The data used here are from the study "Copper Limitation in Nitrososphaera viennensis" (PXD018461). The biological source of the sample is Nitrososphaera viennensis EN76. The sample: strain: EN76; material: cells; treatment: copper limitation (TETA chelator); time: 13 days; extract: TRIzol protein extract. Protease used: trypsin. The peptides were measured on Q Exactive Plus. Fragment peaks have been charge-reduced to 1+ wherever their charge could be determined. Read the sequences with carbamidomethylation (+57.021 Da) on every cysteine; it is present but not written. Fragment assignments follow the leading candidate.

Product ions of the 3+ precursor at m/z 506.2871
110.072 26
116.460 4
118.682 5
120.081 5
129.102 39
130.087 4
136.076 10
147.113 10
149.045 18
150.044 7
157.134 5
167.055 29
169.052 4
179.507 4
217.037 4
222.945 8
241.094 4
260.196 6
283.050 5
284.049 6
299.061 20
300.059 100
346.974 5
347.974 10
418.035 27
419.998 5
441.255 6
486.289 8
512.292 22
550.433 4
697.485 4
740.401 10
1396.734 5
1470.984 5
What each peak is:
- y1-H2O, 129.102
- y1-NH3, 130.087
- imm(Y), 136.076
- y1, 147.113
- y2, 260.196
- b4, 441.255
- y4, 486.289
- b5, 512.292
- b7, 740.401
Interpretation: (+43.01)-RAGLAIDYKPEIK (80%)
Precursor neutral mass: 1515.839 Da